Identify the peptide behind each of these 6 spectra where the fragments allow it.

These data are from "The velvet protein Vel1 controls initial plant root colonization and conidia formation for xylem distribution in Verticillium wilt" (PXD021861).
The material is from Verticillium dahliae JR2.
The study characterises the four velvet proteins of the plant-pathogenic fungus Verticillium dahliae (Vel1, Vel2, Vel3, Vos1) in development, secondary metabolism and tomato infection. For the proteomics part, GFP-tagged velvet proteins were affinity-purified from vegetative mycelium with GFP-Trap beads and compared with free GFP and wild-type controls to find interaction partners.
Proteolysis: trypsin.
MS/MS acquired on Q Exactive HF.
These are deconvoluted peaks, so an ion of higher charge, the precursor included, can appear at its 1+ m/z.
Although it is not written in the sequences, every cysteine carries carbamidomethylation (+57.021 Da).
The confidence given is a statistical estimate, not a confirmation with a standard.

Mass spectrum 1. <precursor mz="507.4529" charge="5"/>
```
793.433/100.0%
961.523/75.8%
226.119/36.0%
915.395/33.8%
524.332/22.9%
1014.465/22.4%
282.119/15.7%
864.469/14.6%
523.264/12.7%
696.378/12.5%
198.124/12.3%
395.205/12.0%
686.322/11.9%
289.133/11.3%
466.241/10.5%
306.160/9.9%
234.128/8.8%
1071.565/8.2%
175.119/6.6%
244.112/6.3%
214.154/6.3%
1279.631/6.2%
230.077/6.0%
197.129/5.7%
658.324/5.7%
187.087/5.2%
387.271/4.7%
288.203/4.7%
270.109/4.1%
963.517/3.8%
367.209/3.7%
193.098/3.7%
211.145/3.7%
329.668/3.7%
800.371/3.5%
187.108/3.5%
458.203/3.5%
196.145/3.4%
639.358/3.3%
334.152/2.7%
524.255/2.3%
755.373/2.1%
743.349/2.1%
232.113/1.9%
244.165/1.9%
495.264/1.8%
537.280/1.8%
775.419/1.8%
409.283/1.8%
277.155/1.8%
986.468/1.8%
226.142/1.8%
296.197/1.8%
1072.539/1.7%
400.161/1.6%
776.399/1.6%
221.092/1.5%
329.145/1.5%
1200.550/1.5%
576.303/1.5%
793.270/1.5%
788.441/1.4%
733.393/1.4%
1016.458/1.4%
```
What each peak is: 175.119 y1 +R; 288.203 y2 +L; 387.271 y3 +V; 524.332 y4 +H; 639.358 y5 +D; 696.378 y6 +G; 793.433 y7 +P; 864.469 y8 +A; 961.523 y9 +P; 282.119 b3 +SGH; 395.205 b4 +L; 466.241 b5 +A; 523.264 b6 +G; 686.322 b7 +Y; 743.349 b8 +G; 800.371 b9 +G; 915.395 b10 +D; 458.203 b10²⁺; 1014.465 b11 +V; 1200.550 b12 +W; 775.419 y7-H2O; 776.399 y7-NH3; 1071.565 y10-H2O; 367.209 a4; 495.264 a6; 986.468 a11; 193.098 int(GY-CO); 198.124 int(PQ-CO); 221.092 int(GY); 226.119 int(PQ); 230.077 int(GGD); 270.109 int(PGD); 329.145 int(GGDV)
Candidate peptides:
* SGHLAGYGGDVWFPQPAPGDHVLR | 99%
Bonds covered: 19 of 23
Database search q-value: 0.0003
Order not shown by the fragments: S1-H3, F13-Q15

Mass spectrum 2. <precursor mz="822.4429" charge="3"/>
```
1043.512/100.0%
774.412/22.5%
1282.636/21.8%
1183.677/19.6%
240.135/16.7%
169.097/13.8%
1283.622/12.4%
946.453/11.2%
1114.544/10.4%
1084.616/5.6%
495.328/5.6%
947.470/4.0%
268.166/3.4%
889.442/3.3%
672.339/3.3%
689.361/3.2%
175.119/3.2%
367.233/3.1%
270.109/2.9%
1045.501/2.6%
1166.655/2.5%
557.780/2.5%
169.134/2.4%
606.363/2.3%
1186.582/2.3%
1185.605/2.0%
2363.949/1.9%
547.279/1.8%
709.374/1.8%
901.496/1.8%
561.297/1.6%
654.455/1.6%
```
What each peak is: 175.119 y1 +R; 547.279 y5; 774.412 y8 +GGL; 889.442 y9 +D; 946.453 y10 +G; 1043.512 y11 +P; 1114.544 y12 +A; 557.780 y12²⁺; 1185.605 y13 +A; 1282.636 y14 +P; 561.297 b5; 689.361 b6 +Q; 1084.616 b10; 1183.677 b11 +V; 672.339 b6-NH3; 1166.655 b11-NH3; 169.097 int(PA); 240.135 int(PAA); 268.166 int(PVA); 270.109 int(PGD); 367.233 int(PVAV)
Candidate peptides:
* LGINYQKPVAVPAAPGDGGLASVDR | 99%
Bonds covered: 12 of 24
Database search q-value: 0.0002
Order not shown by the fragments: L1-Y5, K7-A10, G18-L20, A21-D24

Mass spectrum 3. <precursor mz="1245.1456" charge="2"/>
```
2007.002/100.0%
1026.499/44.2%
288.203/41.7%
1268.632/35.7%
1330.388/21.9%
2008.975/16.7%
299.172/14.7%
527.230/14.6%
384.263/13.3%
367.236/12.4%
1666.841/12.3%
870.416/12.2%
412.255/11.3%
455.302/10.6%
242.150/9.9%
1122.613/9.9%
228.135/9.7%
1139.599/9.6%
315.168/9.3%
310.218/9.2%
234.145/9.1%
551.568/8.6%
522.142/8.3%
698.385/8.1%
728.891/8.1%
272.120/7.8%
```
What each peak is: 234.145 y2 +SK; 698.385 y6; 870.416 y8 +GD; 1026.499 y10 +GV; 1139.599 y11 +L; 1268.632 y12 +E; 1666.841 y16; 2007.002 y19 +PGW; 412.255 b5; 1122.613 b12; 228.135 int(AGV); 242.150 int(LAG); 299.172 int(AGVA)
Candidate peptides:
* ALAGVAPGWADLVELGVGDSYLTSK | 90%
Bonds covered: 10 of 24
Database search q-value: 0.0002
Order not shown by the fragments: A1-V5, P7-W9, A10-L12, G16-V17, G18-D19, S20-T23, S24-K25

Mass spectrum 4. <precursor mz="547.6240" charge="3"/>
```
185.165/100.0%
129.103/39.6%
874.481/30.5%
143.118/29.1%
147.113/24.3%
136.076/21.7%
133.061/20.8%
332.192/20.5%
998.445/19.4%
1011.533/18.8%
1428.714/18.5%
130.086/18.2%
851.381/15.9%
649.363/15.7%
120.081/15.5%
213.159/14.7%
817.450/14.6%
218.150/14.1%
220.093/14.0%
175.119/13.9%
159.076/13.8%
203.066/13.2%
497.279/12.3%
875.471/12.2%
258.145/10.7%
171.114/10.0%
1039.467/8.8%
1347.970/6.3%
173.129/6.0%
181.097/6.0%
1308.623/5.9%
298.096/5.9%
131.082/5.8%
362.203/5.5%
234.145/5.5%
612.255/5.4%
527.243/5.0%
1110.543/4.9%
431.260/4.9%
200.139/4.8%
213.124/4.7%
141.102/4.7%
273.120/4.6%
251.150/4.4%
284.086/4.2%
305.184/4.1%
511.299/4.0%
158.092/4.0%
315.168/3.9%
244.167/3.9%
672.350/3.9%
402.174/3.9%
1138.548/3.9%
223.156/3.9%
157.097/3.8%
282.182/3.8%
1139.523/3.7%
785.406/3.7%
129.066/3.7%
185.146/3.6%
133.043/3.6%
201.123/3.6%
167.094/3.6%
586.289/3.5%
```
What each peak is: 147.113 y1 +K; 218.150 y2 +A; 332.192 y3 +N; 431.260 y4 +V; 649.363 y6 +AF; 817.450 y8 +PA; 874.481 y9 +G; 1011.533 y10 +H; 586.289 y11²⁺ +C; 1428.714 y14 +SAV; 213.159 b2 +VI; 129.103 y1-H2O; 130.086 y1-NH3; 200.139 y2-H2O; 201.123 y2-NH3; 315.168 y3-NH3; 282.182 b3-H2O; 185.165 a2; 131.082 int(SA-CO); 143.118 int(AV-CO); 159.076 int(SA); 171.114 int(AV); 258.145 int(SAV); 298.096 int(CH); 120.081 imm F; 133.043 imm C(cam)
Candidate peptides:
* VISAVCHGPAAFVNAK | 99%
Bonds covered: 10 of 15
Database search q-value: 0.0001
Order not shown by the fragments: V1-I2, S3-V5, P9-A10, A11-F12

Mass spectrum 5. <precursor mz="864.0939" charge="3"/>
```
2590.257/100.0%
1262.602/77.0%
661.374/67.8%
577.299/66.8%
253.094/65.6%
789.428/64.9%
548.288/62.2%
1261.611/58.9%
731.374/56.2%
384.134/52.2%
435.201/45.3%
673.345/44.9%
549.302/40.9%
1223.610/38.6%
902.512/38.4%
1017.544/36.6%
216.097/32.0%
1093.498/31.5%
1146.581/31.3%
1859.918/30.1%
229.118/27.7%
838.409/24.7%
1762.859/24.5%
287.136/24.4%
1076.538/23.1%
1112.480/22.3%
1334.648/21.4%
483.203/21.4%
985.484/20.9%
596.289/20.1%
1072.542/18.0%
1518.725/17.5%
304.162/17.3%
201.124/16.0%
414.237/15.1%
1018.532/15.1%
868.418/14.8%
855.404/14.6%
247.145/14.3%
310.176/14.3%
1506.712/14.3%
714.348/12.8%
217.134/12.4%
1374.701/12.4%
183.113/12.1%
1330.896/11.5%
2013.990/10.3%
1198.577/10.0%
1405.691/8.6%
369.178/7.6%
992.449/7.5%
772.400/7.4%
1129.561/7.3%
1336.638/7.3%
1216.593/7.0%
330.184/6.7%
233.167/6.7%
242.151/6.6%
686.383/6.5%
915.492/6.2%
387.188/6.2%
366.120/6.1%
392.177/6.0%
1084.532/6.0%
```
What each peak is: 304.162 y2 +ER; 435.201 y3 +M; 548.288 y4 +L; 661.374 y5 +I; 789.428 y6 +Q; 902.512 y7 +L; 1017.544 y8 +D; 1146.581 y9 +E; 1261.611 y10 +D; 1374.701 y11 +L; 1518.725 y13 +GS; 1762.859 y15 +PF; 1859.918 y16 +P; 2013.990 y18 +PG; 414.237 b4; 577.299 b5 +Y; 731.374 b7 +PG; 1072.542 b10 +PPF; 1129.561 b11 +G; 1216.593 b12 +S; 287.136 y2-NH3; 772.400 y6-NH3; 183.113 b2-NH3; 714.348 b7-NH3; 1198.577 b12-H2O; 549.302 a5; 201.124 int(SL); 229.118 int(LD); 242.151 int(LQ)
Candidate peptides:
* KADVYPGPPFGSLDEDLQILMER | 90%
Bonds covered: 16 of 22
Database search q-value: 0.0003
Order not shown by the fragments: K1-V4, P6-G7, P9-F10, E22-R23

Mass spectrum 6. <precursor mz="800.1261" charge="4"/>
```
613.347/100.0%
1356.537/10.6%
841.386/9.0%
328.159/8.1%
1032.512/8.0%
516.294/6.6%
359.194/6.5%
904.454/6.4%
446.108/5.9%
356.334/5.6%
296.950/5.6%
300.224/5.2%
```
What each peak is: 516.294 y4; 613.347 y5 +P; 904.454 y7 +YQ; 1032.512 y8 +Q
Candidate peptides:
* DSISSQASSYHVSEYGSPSPVQYQPPPFR | 60%
* other | 40%